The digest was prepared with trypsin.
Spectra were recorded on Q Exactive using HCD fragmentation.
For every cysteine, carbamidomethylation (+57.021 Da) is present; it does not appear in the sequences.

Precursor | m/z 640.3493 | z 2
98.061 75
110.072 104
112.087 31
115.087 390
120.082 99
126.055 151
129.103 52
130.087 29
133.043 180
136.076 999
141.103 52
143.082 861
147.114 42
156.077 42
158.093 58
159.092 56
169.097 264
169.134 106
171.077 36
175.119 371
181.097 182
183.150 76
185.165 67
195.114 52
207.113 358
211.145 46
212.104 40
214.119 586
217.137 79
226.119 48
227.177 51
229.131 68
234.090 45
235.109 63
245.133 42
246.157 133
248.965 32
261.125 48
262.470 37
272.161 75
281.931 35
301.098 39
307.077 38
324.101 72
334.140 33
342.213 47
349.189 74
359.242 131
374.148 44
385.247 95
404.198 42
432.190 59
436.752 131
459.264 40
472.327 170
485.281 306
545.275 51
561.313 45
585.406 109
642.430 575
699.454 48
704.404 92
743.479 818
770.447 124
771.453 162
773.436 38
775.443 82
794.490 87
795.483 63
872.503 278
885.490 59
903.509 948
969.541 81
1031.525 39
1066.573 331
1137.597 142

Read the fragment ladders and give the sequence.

Precursor at m/z 640.3493 and 2+, hence neutral mass 1278.684 Da.

y ladder as read from the C-terminus, with water plus a proton (19.018) as the base:
y1 175.119: +156.101 = R
y2 246.157: +71.038 = A
y3 359.242: +113.085 = L/I
y4 472.327: +113.085 = L/I
y5 585.406: +113.079 = L/I
y6 642.430: +57.024 = G
y7 743.479: +101.049 = T
y8 903.509: +160.030 = C(+57.02)
y9 1066.573: +163.064 = Y
From the end of the y ladder to the whole peptide (MH+): 213.12 = perhaps G + R, or N + V (order unknown)

Here is the b series, read from the N-terminus and starting from a proton (1.007):
b2 143.082: +142.075 = maybe A + A
b3 214.119: +71.037 = A

Reading, N- to C-terminus: [142.075 Da]AYCTGLLLAR (unresolved stretches are given as masses). Each L may be isoleucine.

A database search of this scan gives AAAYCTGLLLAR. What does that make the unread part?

- AA: calculated 142.074, observed 142.075
The peptide's calculated mass is 1278.675 Da.

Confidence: 99%
Labelled peaks:
112.087  Imm-R-NH3
115.087  a(2)
133.043  Imm-C(cam)
136.076  Imm-Y
143.082  b(2)
158.093  y(1)-NH3
175.119  y(1)
207.113  internal AY-CO
214.119  b(3)
227.177  internal LL
229.131  y(2)-NH3
235.109  internal AY
246.157  y(2)
272.161  internal TGL
324.101  internal YC
342.213  y(3)-NH3
359.242  y(3)
385.247  internal TGLL
432.190  internal CTGL
472.327  y(4)
585.406  y(5)
642.430  y(6)
743.479  y(7)
903.509  y(8)
1066.573  y(9)